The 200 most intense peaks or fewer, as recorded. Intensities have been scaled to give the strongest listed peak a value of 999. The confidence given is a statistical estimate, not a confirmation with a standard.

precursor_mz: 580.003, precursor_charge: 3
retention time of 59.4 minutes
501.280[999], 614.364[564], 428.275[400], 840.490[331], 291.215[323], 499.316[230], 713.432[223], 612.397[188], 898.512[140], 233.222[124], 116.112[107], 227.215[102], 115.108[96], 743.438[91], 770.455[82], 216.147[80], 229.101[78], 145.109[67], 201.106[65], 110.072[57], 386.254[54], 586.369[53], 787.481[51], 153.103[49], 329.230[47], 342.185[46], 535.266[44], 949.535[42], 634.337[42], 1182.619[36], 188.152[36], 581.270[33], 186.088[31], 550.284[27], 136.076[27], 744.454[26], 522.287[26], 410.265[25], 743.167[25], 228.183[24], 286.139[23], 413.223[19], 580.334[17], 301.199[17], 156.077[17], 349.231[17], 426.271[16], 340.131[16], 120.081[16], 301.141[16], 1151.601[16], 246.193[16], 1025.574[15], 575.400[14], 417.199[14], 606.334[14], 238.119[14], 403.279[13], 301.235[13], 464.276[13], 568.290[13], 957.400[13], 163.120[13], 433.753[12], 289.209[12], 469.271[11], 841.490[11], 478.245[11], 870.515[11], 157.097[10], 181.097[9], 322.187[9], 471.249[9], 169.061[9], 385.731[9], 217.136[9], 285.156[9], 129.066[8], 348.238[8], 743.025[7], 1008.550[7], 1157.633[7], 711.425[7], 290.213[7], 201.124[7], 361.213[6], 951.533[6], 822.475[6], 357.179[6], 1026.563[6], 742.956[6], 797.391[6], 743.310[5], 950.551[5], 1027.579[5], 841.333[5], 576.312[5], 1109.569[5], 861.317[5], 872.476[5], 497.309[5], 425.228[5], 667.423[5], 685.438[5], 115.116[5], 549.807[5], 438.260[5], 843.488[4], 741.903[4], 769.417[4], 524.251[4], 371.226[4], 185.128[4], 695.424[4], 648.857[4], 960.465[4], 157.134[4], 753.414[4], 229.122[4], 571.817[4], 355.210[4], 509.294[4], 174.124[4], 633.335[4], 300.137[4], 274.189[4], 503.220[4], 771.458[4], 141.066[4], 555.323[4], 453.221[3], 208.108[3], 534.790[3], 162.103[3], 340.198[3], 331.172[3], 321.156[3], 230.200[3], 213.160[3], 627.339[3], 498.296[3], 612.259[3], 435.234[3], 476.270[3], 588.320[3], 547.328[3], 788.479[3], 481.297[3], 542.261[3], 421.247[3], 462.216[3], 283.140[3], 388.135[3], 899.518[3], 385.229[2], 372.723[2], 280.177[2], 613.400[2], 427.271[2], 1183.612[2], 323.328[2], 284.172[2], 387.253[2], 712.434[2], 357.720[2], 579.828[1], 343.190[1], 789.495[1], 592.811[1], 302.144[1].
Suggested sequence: (itraq4)-AIGDIVGQPMLAHK(itraq4)
Assignment confidence: 0.99
PTMs: an iTRAQ 4-plex tag on the N-terminus and an iTRAQ 4-plex tag on K14
Share of listed intensity explained: 78%
Cleavages seen: 13 of 13
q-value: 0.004
Measured neutral mass: 1736.987 Da
Specificity: one end was not made by the enzyme
Stretches of unproven order: none
Peak assignments:
immonium H: 110.072
reporter ion: 115.108
reporter ion: 115.116
reporter ion: 116.112
tag ion: 145.109
internal VG: 157.097
internal LA-CO: 157.134
internal LA: 185.128
internal GQ: 186.088
a1: 188.152
internal PM-CO: 201.106
internal IV: 213.160
b1: 216.147
internal PM: 229.101
y1-NH3: 274.189
internal GQP: 283.140
internal VGQ: 285.156
internal IGD: 286.139
y1: 291.215
a2: 301.235
internal LAH: 322.187
b2: 329.230
internal PML: 342.185
internal PML iso1: 343.190
b3: 386.254
y2-H2O: 410.265
internal PMLA: 413.223
y2: 428.275
y3: 499.316
b4: 501.280
internal PMLAH: 550.284
a5: 586.369
y4: 612.397
y4 iso1: 613.400
b5: 614.364
a6: 685.438
b6-H2O: 695.424
b6: 713.432
y5: 743.438
y13-NH3 2+: 753.414
b7: 770.455
b7 iso1: 771.458
y6: 840.490
y6 iso1: 841.490
a8: 870.515
b8: 898.512
b8 iso1: 899.518
y8-NH3: 1008.550
y8: 1025.574

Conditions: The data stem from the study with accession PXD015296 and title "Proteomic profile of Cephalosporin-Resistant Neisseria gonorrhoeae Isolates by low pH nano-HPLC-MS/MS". The sample was prepared from Neisseria gonorrhoeae. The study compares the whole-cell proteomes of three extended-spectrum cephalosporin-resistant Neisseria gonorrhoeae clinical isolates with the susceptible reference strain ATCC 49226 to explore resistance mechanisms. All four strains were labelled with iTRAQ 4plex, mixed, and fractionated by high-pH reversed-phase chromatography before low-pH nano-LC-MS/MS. Experimental condition: material: cells; medium: GC agar; time: 20 h growth; extract: whole-cell lysate, tryptic peptides; itraq channels: reference strain ATCC 49226 (114) and three cephalosporin-resistant clinical isolates (115, 116, 117). Proteolysis: trypsin. Measurements were performed with Q Exactive as the instrument.